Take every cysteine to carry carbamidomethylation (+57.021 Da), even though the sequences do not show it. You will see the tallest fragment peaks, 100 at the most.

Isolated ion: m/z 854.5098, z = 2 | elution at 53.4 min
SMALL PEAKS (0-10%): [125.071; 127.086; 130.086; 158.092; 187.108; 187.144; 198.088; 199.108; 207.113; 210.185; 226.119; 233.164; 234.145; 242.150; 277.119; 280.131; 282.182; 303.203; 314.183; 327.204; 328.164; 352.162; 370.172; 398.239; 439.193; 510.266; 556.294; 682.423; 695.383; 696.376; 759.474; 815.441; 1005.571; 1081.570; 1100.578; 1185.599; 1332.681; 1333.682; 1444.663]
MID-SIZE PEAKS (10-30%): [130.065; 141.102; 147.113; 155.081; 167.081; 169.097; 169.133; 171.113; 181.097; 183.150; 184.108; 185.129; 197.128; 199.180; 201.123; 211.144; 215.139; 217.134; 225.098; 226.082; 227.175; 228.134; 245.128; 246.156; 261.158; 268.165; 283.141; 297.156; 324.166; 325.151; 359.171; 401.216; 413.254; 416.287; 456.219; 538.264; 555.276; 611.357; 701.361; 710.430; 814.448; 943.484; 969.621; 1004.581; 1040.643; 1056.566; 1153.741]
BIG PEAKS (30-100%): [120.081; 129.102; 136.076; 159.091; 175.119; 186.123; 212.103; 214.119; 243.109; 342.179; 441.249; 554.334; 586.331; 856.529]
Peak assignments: 120.081 imm(F), 129.102 y1-H2O, 130.086 y1-NH3, 147.113 y1, 186.123 a2, 214.119 b2, 282.182 internal ALP, 303.203 y3, 314.183 a3, 324.166 b3-H2O, 325.151 b3-NH3, 327.204 internal NVI, 342.179 b3, 398.239 internal NVIA, 416.287 y4, 439.193 b4-NH3, 441.249 internal VQNV, 456.219 b4, 538.264 b5-NH3, 554.334 internal PPFVL, 611.357 internal PPFVLG, 759.474 y7, 856.529 y8, 969.621 y9, 1040.643 y10, 1153.741 y11
Best hit: NVQNVIALPPFVLGVK
How sure: near certain, 99%
Elemental formula: C81H134N20O20 | Precursor mass error: -1.9 ppm | Share of listed intensity explained: 39% | Cleavages seen: 11 of 15 | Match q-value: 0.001 | Neutral mass: 1707.005 Da | Order not fixed by the main ion series: N1-V2, P10-V12, G14-V15

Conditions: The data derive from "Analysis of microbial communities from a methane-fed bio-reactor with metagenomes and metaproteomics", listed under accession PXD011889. The sample: organism: bioreactor microbial community (Methylocystis, Pseudoxanthomonas, Meiothermus); treatment: methane with selenate as electron acceptor. Proteolysis was carried out with trypsin. Instrument: Q Exactive Plus; fragmentation: HCD.